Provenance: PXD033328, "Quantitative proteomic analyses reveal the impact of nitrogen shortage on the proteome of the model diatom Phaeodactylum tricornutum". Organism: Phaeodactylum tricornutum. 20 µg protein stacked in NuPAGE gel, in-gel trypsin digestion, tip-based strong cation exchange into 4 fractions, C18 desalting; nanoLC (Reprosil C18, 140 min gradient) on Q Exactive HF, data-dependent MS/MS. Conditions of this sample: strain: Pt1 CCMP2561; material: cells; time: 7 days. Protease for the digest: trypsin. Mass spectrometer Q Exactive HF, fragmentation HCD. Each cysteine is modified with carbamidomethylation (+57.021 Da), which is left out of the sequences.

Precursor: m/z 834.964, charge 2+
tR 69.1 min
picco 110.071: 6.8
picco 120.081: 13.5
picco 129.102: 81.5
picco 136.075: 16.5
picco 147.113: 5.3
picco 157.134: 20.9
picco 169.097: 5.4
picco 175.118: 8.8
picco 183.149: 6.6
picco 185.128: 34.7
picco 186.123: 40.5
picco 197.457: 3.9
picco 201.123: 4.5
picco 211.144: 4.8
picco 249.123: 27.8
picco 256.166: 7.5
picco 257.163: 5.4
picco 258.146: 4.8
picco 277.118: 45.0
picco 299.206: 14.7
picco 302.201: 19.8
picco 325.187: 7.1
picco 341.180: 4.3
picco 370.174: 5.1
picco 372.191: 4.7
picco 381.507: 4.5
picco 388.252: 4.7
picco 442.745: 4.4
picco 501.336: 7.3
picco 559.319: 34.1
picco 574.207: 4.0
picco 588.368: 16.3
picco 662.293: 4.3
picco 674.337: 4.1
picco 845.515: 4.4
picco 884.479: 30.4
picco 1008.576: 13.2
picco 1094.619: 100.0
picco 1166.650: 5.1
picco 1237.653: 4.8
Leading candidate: EFLGKPLPLDSSPIR
Reliability: 90%
PTMs: none; Calculated monoisotopic mass: 1667.9247 Da; Share of listed intensity explained: 52%; Protein match: phosphoenolpyruvate carboxylase (ptpepc2, F1SXA2); Location: 336-350; Neutral mass: 1667.913 Da; Order not shown by the fragments: E1-F2, L3-K5, P6-L7, P8-D10, S11-I14
Peak annotations:
- imm. F, 120.08
- y1+, 175.12
- PL-CO internal, 183.15
- GK internal, 186.12
- PL internal, 211.14
- a2+, 249.12
- b2+, 277.12
- LGK internal, 299.21
- b3-H2O+, 372.19
- y8++, 442.75
- y5+, 559.32
- y8+, 884.48
- y10+, 1094.62